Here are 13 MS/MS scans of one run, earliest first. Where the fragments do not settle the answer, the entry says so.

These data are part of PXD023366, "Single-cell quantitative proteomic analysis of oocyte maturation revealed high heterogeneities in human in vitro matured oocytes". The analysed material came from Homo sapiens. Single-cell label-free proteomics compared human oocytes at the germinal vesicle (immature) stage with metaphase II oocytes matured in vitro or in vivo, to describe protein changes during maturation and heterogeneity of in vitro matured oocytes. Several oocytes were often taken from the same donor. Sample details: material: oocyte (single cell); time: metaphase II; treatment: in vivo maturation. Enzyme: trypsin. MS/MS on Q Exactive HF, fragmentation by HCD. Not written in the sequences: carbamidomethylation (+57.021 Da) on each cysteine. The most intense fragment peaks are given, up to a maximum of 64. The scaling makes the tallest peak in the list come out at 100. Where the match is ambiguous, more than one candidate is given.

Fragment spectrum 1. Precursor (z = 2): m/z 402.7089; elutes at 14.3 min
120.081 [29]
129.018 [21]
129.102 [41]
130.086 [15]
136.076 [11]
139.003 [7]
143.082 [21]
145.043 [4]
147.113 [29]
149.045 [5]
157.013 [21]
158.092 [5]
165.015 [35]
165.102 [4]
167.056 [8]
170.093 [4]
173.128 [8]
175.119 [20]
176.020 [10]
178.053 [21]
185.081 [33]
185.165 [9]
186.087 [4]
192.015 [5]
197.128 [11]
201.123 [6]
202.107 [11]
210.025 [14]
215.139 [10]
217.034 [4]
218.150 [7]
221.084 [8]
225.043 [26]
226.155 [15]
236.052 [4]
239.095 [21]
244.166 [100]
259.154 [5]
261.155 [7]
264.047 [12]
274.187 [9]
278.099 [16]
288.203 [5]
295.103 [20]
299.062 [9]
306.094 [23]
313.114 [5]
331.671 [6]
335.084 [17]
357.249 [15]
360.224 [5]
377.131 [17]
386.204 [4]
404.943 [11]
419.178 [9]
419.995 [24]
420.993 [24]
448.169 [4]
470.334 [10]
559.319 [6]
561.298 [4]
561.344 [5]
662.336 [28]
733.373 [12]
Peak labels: y1 +R = 175.119, y2 +V = 274.187, y5 +CDL = 662.336, y5^2 = 331.671, y6 +A = 733.373, b2 +AA = 143.082, y1-NH3 = 158.092
Matches:
1. AACDLVR 45%

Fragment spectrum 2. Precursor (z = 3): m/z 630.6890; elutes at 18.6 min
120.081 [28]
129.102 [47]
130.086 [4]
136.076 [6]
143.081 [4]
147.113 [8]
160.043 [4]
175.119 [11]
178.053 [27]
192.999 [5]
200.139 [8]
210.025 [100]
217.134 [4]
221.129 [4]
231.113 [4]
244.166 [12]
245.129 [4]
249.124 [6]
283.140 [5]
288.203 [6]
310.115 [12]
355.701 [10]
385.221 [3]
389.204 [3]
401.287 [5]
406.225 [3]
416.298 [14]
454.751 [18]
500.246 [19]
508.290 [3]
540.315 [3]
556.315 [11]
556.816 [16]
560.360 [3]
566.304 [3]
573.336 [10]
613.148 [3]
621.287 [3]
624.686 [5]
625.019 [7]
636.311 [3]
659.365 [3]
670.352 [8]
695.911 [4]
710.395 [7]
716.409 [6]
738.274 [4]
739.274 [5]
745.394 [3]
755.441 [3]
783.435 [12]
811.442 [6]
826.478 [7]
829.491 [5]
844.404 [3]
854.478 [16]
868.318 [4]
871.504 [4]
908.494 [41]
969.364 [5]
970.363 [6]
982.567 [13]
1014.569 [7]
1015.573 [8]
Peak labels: y1 +R = 175.119, y2 +I = 288.203, y3 +I = 401.287, y5 +GD = 573.336, y6 +H = 710.395, y6^2 = 355.701, y7 +T = 811.442, y7^2 = 406.225, y8 +P = 908.494, y8^2 = 454.751, y13^2 = 695.911, b3 +LRD = 385.221, b4 +N[Deamidated] = 500.246, b6 +GL = 670.352, b7 +L = 783.435, b8 +A = 854.478, b9 +K = 982.567, b10^2 +P = 540.315, b12^2 +TH = 659.365, b14^2 +GD = 745.394, y5-NH3 = 556.315, a7 = 755.441, a8 = 826.478, parent-H2O^3 = 624.686, parent-NH3^3 = 625.019, int HGD = 310.115
Matches:
1. LRDN[Deamidated]GLLAKPTHGDIIR 99%
Modifications: deamidation on N4
Bond coverage: 12 of 16
Taxon: Homo sapiens

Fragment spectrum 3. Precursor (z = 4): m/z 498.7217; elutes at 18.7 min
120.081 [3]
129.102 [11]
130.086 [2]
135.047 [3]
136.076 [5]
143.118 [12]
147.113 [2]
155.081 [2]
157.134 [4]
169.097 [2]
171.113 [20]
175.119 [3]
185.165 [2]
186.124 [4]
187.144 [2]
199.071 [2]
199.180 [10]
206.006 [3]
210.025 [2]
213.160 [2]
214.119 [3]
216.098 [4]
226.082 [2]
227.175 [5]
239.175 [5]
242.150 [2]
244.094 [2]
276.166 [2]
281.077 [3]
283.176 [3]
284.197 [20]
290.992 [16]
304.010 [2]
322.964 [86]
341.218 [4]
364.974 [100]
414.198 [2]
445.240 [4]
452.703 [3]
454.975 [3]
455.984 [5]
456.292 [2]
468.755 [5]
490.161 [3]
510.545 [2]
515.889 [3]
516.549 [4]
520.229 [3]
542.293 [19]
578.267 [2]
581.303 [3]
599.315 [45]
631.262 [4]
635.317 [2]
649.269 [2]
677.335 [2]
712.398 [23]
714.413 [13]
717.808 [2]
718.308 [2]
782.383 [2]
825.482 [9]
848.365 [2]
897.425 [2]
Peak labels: y1 +R = 175.119, y4 +GQC = 520.229, y5 +E = 649.269, y7 +AQ = 848.365, b2 +NE = 244.094, y5-H2O = 631.262, b2-H2O = 226.082, a2 = 216.098
Matches:
1. NEAIQAAHDAVAQEGQCR and an aluminium ion in place of three protons (+23.958 Da), position not fixed by the fragments 40%

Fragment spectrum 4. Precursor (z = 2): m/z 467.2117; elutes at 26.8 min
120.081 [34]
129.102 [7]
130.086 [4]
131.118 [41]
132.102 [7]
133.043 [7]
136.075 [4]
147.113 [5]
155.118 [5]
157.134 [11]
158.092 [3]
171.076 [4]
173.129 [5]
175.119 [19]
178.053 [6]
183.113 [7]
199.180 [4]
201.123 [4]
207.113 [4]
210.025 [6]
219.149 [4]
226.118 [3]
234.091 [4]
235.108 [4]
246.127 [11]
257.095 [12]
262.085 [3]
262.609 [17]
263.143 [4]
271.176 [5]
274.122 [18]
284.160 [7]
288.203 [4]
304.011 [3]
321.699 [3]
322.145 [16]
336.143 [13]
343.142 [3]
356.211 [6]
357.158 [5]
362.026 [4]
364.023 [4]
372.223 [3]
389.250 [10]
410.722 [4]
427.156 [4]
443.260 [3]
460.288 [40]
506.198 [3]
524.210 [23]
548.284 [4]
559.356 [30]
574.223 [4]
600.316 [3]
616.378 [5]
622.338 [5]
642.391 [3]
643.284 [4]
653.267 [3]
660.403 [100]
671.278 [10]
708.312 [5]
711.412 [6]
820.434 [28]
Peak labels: -
Matches: none found

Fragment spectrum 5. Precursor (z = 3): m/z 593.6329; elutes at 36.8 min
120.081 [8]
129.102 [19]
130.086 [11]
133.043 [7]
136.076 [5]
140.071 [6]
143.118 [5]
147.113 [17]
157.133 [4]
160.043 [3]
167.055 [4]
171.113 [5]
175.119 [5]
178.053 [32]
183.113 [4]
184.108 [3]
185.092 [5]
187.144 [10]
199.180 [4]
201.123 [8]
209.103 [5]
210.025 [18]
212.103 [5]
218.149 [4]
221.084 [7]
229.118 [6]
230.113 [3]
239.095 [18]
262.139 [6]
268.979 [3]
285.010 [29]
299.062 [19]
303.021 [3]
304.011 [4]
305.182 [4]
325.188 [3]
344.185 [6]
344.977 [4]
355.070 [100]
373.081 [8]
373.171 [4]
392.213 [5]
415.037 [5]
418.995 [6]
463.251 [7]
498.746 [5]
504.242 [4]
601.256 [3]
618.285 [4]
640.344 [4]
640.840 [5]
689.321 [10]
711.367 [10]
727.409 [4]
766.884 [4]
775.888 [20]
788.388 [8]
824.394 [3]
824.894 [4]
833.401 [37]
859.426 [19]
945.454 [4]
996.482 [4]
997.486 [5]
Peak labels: y1 +K = 147.113, y2 +A = 218.149, y12^2 = 711.367, y1-H2O = 129.102, y1-NH3 = 130.086, y2-NH3 = 201.123
Matches:
1. DEIRHDSTNHKLDAK 35%

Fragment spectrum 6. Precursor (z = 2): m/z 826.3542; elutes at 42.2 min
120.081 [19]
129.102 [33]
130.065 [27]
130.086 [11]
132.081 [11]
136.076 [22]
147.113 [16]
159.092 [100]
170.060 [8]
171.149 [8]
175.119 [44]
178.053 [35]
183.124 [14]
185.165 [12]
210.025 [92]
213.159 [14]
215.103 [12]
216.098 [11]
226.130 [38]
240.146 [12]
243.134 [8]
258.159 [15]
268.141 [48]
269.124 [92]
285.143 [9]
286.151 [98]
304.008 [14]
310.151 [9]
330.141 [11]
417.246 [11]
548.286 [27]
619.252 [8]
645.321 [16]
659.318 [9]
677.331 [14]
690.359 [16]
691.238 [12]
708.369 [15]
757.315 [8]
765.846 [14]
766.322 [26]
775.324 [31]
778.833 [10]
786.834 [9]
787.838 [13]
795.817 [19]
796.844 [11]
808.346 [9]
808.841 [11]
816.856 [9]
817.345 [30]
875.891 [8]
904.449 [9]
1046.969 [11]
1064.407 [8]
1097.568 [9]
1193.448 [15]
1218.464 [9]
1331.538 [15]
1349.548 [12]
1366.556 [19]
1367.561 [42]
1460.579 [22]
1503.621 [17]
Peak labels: y1 +R = 175.119, y3 +LE = 417.246, y4 +M = 548.286, y5 +E = 677.331, y11 = 1366.556, b2 +ER = 286.151, b6 = 708.369, y5-H2O = 659.318, b2-H2O = 268.141, b2-NH3 = 269.124, b6-H2O = 690.359, a2 = 258.159, parent-H2O^2 = 817.345
Matches:
1. ERPPLDVDEMLER and an iron(III) ion in place of three protons (+52.911 Da), position not fixed by the fragments 90%
Taxon: Homo sapiens

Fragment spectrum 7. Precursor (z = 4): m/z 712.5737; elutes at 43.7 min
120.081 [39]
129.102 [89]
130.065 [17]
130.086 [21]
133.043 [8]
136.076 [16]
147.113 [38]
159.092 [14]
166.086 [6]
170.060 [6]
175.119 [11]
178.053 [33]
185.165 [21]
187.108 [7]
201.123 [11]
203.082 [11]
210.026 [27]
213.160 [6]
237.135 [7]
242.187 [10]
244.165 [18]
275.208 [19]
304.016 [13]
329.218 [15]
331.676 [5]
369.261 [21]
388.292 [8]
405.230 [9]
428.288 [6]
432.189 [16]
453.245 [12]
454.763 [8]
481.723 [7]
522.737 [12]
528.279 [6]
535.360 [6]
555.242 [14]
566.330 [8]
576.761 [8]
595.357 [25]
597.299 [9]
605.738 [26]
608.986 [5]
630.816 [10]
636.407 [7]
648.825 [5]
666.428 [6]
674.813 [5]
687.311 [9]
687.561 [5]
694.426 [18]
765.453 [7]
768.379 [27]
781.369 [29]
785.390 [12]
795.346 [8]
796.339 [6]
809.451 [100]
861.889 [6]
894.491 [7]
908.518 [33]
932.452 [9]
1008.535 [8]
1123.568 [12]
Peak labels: -
Matches: none found

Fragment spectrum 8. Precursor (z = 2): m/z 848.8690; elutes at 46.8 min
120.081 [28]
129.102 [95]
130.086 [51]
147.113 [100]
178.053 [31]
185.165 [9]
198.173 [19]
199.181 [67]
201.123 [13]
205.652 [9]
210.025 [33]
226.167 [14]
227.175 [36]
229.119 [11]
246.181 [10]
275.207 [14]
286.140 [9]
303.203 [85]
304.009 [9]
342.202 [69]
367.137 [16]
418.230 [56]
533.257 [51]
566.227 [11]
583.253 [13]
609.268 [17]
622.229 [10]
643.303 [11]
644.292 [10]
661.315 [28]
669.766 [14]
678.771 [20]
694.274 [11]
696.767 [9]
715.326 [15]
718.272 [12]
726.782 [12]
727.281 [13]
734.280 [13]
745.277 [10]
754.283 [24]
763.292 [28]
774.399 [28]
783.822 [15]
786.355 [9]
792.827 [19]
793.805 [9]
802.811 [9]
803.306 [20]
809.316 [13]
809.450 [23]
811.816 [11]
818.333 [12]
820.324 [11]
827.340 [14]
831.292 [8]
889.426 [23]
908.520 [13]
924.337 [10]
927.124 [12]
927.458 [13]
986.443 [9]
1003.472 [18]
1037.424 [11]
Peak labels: y1 +K = 147.113, y2 +V = 246.181, y3 +G = 303.203, y4 +D = 418.230, y5 +D = 533.257, y6 +Q = 661.315, y7 +L = 774.399, y8 +D = 889.426, y9 +N = 1003.472, b2 +IL = 227.175, b3 +D = 342.202, y1-H2O = 129.102, y1-NH3 = 130.086, y6-H2O = 643.303, y6-NH3 = 644.292, y9-NH3 = 986.443, y13-H2O^2 = 726.782, a2 = 199.181, int LD-CO = 201.123, int LD = 229.119, int DLG = 286.140, y13-H2O^2+i = 727.281
Matches:
1. ILDLGENDLQDDGVK plus an iron(III) ion in place of three protons (+52.911 Da), site not determined 90%
Taxon: Homo sapiens

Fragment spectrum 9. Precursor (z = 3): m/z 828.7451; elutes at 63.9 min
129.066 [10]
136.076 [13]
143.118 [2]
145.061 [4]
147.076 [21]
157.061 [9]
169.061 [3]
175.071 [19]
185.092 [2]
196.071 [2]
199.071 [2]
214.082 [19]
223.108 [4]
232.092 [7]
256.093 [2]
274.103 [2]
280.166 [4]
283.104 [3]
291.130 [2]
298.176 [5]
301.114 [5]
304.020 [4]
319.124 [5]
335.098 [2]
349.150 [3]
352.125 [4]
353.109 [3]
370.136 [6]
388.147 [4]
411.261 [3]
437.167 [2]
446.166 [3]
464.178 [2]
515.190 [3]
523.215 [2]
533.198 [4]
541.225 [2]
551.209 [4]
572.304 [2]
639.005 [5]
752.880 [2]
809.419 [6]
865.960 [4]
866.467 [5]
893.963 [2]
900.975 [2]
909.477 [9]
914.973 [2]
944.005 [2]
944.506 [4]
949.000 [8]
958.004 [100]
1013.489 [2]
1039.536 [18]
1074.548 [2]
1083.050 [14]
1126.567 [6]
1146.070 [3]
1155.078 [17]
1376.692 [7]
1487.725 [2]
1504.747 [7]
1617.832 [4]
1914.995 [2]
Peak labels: y12 = 1504.747, y12^2 = 752.880, y13 +L = 1617.832, y13^2 = 809.419, y15^2 +TV = 909.477, b21^2 = 1155.078, y12-NH3 = 1487.725, b21-H2O^2 = 1146.070
Matches:
1. STTAFSATVLNVTCLSCLPRER isolated at M+1 55%

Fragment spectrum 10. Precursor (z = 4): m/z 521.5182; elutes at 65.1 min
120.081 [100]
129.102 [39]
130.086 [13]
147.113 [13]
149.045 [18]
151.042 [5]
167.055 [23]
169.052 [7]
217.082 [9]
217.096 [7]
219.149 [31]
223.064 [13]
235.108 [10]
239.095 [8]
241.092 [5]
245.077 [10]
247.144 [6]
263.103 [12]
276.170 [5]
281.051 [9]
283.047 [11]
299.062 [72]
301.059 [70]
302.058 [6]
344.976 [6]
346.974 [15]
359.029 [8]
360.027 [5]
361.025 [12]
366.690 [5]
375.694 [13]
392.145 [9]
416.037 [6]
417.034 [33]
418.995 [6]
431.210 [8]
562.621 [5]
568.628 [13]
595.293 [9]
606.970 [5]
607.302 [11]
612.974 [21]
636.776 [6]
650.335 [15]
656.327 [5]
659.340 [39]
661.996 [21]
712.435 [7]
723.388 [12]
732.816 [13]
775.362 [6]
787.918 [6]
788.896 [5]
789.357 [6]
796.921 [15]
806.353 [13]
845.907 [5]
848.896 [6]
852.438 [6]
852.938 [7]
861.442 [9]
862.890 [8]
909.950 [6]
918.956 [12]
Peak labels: y1 +K = 147.113, y6 = 712.435, y11^2 = 659.340, y12^2 +K = 723.388, y13^2 +F = 796.921, y14^2 +E = 861.442, y15^2 +D = 918.956, y15^3 = 612.974, y16^3 +F = 661.996, b2 +VF = 247.144, y1-H2O = 129.102, y1-NH3 = 130.086, y7-H2O^2 = 431.210, y11-H2O^2 = 650.335, y13-H2O^2 = 787.918, y14-H2O^2 = 852.438, y14-NH3^2 = 852.938, y15-H2O^2 = 909.950, a2 = 219.149, int FDE = 392.145, F immonium = 120.081
Matches:
1. VFDEFKPLVEEPQNLIK plus a potassium ion in place of a proton (+37.956 Da), site not determined 90%
Taxon: Homo sapiens

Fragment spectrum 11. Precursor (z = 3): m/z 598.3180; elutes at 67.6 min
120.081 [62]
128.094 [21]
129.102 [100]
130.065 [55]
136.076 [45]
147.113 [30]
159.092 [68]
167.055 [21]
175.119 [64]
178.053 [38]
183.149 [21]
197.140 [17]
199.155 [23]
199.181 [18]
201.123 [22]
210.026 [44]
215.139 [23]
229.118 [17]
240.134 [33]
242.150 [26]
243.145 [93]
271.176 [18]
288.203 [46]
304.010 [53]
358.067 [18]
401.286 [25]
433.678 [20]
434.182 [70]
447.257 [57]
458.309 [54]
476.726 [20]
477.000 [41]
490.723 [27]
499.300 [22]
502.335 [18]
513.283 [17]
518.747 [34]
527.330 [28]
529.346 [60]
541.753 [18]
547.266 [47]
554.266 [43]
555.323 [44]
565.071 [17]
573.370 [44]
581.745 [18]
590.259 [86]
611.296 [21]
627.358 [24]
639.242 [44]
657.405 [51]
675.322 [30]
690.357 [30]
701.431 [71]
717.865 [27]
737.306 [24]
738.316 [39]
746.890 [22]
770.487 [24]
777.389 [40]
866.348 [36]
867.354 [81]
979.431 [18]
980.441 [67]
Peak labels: y1 +R = 175.119, y2 +I = 288.203, y3 +I = 401.286, y4 +T = 502.335, y5 +A = 573.370, y6 +Q = 701.431, b7 = 866.348, b7^2 = 433.678, b8 +I = 979.431, y2-NH3 = 271.176, b2-H2O = 240.134
Matches:
1. KEVEVVEIIQATIIR with an iron(III) ion in place of three protons (+52.911 Da); the site is not settled 90%
Taxon: Homo sapiens

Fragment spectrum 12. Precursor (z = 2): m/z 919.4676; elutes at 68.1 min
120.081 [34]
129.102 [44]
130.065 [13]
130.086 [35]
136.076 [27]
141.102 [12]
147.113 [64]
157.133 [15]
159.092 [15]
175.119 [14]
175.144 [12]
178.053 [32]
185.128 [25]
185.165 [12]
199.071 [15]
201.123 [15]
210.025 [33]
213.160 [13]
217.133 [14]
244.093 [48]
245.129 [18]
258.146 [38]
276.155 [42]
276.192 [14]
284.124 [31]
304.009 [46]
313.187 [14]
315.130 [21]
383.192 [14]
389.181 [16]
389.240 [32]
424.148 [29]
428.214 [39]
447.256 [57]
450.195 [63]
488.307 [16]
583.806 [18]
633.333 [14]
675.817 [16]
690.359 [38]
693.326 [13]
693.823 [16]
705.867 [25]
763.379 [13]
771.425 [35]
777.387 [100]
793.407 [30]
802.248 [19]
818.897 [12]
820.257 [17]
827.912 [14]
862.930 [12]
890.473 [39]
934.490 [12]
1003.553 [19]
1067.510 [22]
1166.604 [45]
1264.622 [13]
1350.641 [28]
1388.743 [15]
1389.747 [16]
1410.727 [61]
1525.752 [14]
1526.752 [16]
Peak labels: -
Matches: no peptide assigned

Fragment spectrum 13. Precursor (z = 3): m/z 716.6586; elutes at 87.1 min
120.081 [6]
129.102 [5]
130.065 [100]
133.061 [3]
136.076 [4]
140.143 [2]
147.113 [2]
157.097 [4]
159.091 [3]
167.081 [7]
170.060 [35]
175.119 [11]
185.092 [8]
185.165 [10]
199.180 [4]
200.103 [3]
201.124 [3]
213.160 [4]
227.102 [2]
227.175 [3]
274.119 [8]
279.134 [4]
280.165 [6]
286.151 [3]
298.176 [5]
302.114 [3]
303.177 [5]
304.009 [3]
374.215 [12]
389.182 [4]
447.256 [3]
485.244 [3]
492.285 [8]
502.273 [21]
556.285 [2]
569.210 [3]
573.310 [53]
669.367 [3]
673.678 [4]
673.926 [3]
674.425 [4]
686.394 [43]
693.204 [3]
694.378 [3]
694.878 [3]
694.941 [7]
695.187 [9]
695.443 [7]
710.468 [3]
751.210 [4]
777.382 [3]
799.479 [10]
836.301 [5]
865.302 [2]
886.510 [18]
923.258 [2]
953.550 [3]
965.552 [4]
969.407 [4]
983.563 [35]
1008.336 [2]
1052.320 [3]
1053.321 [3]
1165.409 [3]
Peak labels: y1 +R = 175.119, y2 +Q = 303.177, y3 +A = 374.215, y4 +Q = 502.273, y5 +A = 573.310, y6 +L = 686.394, y7 +I = 799.479, y8 +S = 886.510, y9 +P = 983.563, y9^2 = 492.285, b2 +DW = 302.114, b8 = 1052.320, b9 +I = 1165.409, y2-NH3 = 286.151, y4-NH3 = 485.244, y5-NH3 = 556.285, y6-NH3 = 669.367, y9-H2O = 965.552, a2 = 274.119, int PS-CO = 157.097, int PS-H2O = 167.081, int PS = 185.092, int IL-CO = 199.180, int AQ = 200.103, int SI = 201.124, int IL = 227.175, int IPS-H2O = 280.165, int IPS = 298.176, int PE[Cation:Fe]LQDD = 751.210, W immonium = 159.091, b8+i = 1053.321
Matches:
1. DWPELQDDIPSILAQAQR with an iron(III) ion in place of three protons (+52.911 Da); the site is not settled 90%
Taxon: Homo sapiens